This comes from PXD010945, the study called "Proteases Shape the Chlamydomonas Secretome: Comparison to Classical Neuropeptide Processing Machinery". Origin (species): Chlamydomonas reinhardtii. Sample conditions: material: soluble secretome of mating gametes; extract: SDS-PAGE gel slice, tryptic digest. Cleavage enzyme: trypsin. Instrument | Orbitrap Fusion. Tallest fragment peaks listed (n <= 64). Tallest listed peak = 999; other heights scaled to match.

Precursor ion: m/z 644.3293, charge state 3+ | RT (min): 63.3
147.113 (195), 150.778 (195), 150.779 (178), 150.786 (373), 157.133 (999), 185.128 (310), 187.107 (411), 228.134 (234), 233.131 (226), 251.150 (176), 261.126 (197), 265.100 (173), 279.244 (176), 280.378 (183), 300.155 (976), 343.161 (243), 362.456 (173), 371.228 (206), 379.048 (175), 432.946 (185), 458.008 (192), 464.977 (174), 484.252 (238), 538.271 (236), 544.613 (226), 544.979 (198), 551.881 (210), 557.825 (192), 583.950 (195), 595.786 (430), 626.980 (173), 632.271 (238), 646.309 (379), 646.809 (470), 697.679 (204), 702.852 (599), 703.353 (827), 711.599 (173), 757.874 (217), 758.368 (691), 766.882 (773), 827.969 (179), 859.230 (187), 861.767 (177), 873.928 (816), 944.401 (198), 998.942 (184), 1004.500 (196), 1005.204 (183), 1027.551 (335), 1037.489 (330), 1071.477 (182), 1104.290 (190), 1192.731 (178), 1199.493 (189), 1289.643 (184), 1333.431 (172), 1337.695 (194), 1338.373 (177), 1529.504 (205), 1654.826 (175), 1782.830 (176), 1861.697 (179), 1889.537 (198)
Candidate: ALDVQITDAANESKDNVK
Est. probability: 0.99
Modifications: none
Elemental formula: C80H135N23O32
Monoisotopic mass: 1929.9643 Da
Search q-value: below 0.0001
From protein: AAA+ ATPase domain-containing protein (CHLRE_11g476050v5, A0A2K3D8D3)
Neutral mass: 1929.966 Da
Order not shown by the fragments: A1-L2, A10-V17
Explained peaks: y1 (147.11), a2 (157.13), b2 (185.13), b3 (300.16), int(DVQ) (343.16), y10++ (538.27), y15+++ (544.61), y11++ (595.79), y12++ (646.31), y12++ 13C (646.81), y13++ (702.85), y13++ 13C (703.35), y14-H2O++ (757.87), y14-NH3++ (758.37), y14++ (766.88), y16++ (873.93), y9 (1004.50)